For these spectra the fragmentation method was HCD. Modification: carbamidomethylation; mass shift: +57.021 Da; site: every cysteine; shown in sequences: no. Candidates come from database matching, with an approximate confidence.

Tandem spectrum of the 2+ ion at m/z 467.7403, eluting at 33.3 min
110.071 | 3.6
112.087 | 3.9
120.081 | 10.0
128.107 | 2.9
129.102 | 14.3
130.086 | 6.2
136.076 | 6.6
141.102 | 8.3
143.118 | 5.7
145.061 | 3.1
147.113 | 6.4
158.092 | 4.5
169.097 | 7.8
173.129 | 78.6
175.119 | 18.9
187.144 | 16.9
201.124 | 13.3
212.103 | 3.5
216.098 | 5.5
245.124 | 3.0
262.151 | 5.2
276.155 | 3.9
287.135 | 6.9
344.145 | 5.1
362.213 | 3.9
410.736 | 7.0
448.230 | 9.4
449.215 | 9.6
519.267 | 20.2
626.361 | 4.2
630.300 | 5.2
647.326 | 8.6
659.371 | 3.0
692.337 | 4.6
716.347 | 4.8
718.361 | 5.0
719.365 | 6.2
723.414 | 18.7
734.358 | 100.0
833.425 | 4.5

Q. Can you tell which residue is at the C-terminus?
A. R = arginine.

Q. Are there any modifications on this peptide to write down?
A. None.

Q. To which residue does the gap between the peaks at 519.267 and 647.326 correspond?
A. That is a gap of 128.059, so it matches glutamine (Q) (residue mass 128.059).

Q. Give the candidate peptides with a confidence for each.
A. TVSQAWSR (near certain)

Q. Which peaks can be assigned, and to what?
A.
112.09,imm. R-NH3
158.09,y1-NH3
173.13,a2
175.12,y1
201.12,b2
216.10,internal-SQ
245.12,y2-NH3
262.15,y2
287.14,internal-SQA
448.23,y3
519.27,y4
630.30,y5-NH3
647.33,y5
716.35,y6-H2O
734.36,y6
833.43,y7